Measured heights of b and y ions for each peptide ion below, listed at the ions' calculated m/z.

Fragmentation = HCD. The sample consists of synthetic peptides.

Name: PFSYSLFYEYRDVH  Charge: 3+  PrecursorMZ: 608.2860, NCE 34
156.077 / 100 (y1)
245.128 / 24 (b2)
255.145 / 20 (y2)
332.160 / 17 (b3)
345.172 / 4 (y5^2+)
370.172 / 4 (y3)
409.693 / 2 (y6^2+)
491.225 / 5 (y7^2+)
495.224 / 3 (b4)
526.273 / 6 (y4)
564.759 / 11 (y8^2+)
621.301 / 5 (y9^2+)
664.817 / 8 (y10^2+)
689.337 / 24 (y5)
746.349 / 3 (y11^2+)
789.865 / 5 (y12^2+)
818.379 / 22 (y6)
863.399 / 3 (y13^2+)
981.442 / 41 (y7)
1128.511 / 36 (y8)
1241.595 / 10 (y9)
1328.627 / 13 (y10)

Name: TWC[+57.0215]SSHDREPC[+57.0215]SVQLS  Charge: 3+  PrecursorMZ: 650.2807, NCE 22
106.050 / 5 (y1)
219.134 / 13 (y2)
288.134 / 4 (b2)
347.193 / 1 (y3)
580.233 / 1 (b9^2+)
708.775 / 3 (b11^2+)
752.291 / 10 (b12^2+)
801.825 / 30 (b13^2+)
831.354 / 2 (y14^2+)
865.854 / 100 (b14^2+)
922.396 / 15 (b15^2+)

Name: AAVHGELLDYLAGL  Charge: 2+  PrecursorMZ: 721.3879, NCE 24
132.102 / 20 (y1)
143.081 / 1 (b2)
189.123 / 40 (y2)
242.150 / 8 (b3)
260.160 / 55 (y3)
373.245 / 16 (y4)
379.209 / 3 (b4)
396.224 / 1 (b8^2+)
436.230 / 1 (b5)
453.738 / 11 (b9^2+)
535.269 / 94 (b10^2+)
536.308 / 6 (y5)
565.273 / 5 (b6)
591.811 / 100 (b11^2+)
627.330 / 52 (b12^2+)
650.351 / 1 (y12^2+)
651.335 / 4 (y6)
655.841 / 25 (b13^2+)
678.357 / 8 (b7)
764.419 / 2 (y7)
791.441 / 16 (b8)
877.503 / 1 (y8)
906.468 / 37 (b9)
1069.531 / 89 (b10)
1182.615 / 59 (b11)
1253.652 / 20 (b12)
1310.674 / 11 (b13)

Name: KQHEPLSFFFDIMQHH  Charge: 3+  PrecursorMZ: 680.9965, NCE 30
156.077 / 100 (y1)
257.161 / 9 (b2)
276.621 / 4 (y4^2+)
293.136 / 33 (y2)
310.661 / 9 (b5^2+)
333.163 / 12 (y5^2+)
367.203 / 18 (b6^2+)
390.677 / 12 (y6^2+)
394.220 / 11 (b3)
410.719 / 27 (b7^2+)
421.194 / 22 (y3)
464.211 / 37 (y7^2+)
484.253 / 81 (b8^2+)
523.262 / 39 (b4)
537.745 / 27 (y8^2+)
552.235 / 73 (y4)
557.788 / 87 (b9^2+)
611.279 / 8 (y9^2+)
620.315 / 5 (b5)
631.322 / 28 (b10^2+)
654.795 / 10 (y10^2+)
665.319 / 55 (y5)
688.835 / 62 (b11^2+)
733.399 / 15 (b6)
745.377 / 18 (b12^2+)
759.864 / 15 (y12^2+)
780.346 / 95 (y6)
810.898 / 4 (b13^2+)
820.431 / 25 (b7)
824.385 / 4 (y13^2+)
874.927 / 3 (b14^2+)
892.914 / 18 (y14^2+)
927.414 / 87 (y7)
943.456 / 8 (b15^2+)
956.944 / 5 (y15^2+)
967.500 / 44 (b8)
1074.483 / 34 (y8)
1114.568 / 24 (b9)
1221.551 / 5 (y9)
1308.583 / 4 (y10)
1376.663 / 6 (b11)